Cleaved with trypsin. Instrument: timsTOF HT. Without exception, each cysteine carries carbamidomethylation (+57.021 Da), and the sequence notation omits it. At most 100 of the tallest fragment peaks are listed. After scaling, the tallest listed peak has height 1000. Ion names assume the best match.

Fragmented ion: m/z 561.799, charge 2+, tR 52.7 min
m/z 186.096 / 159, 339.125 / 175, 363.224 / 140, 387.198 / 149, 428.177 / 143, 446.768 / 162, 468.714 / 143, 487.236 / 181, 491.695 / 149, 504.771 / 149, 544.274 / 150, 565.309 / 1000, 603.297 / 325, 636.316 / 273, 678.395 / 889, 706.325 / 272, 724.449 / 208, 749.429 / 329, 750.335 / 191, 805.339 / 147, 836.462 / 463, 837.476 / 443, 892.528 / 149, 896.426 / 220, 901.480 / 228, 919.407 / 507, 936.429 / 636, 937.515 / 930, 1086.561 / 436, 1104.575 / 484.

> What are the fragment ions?
428.177 [b5-NH3], 504.771 [y10++], 565.309 [y5], 678.395 [y6], 749.429 [y7], 836.462 [y8], 937.515 [y9]

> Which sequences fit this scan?
NATSALGGYIR (0.99)

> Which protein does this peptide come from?
Tape measure protein (S3_021, A0A3S8G5Z1, Pseudomonas phage), residues 172 to 182.

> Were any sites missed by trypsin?
There are none.

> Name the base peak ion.
The ion at m/z 565.309 is y5, corresponding to the last 5 residues (GGYIR), charge 1+.

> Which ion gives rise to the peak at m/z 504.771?
The ion y10++ accounts for m/z 504.771: the last 10 residues (ATSALGGYIR), charge 2+.